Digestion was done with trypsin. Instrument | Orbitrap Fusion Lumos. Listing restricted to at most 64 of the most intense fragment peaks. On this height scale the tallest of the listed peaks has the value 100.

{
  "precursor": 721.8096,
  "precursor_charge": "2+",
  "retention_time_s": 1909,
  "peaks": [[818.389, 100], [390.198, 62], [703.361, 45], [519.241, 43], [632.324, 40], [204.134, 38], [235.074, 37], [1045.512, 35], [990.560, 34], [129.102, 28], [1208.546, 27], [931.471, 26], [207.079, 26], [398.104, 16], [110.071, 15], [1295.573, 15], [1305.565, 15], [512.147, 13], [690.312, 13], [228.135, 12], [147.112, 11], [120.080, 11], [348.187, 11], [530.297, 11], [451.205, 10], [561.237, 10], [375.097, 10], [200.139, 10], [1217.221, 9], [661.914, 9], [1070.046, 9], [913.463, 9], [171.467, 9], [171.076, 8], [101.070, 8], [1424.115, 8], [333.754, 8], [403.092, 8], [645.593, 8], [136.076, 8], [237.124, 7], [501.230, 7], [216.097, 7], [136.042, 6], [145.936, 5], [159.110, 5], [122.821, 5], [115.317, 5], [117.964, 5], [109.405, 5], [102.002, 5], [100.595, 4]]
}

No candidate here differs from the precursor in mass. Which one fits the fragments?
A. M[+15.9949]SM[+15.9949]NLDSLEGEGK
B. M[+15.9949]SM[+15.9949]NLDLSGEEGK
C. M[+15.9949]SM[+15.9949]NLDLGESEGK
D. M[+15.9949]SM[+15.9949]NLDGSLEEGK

Selected: A, M[+15.9949]SM[+15.9949]NLDSLEGEGK. b and y ions matched in the spectrum: 8 for A, 6 for B, 5 for C and 5 for D.

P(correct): 99%
Explained peaks: 129.102 (y1-H2O), 147.112 (y1), 171.076 (b2-CH4SO), 204.134 (y2), 207.079 (a2), 235.074 (b2), 390.198 (y4), 501.230 (y5-H2O), 519.241 (y5), 632.324 (y6), 1208.546 (y11), 1295.573 (y12)